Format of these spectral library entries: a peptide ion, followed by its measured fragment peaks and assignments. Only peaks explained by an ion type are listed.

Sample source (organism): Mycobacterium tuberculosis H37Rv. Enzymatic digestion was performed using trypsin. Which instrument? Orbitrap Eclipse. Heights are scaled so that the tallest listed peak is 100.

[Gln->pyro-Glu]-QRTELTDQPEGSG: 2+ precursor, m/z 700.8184
{145.06, 9%} = y2-H2O;{284.12, 13%} = internal PEG;{371.16, 13%} = internal PEGS;{446.19, 38%} = y5;{498.22, 13%} = b4;{611.31, 18%} = b5;{712.36, 14%} = b6;{827.39, 61%} = b7;{955.45, 100%} = b8;{1181.54, 24%} = b10
Certainty: high, 99%

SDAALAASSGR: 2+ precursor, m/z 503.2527
{175.12, 20%} = y1;{203.07, 19%} = b2;{258.11, 8%} = internal DAA;{274.10, 47%} = b3;{317.15, 9%} = a4;{327.13, 9%} = b4-H2O;{345.14, 25%} = b4;{406.20, 17%} = y4;{477.24, 45%} = y5;{548.28, 100%} = y6
{661.36, 58%} = y7;{732.40, 24%} = y8
Certainty: high, 99%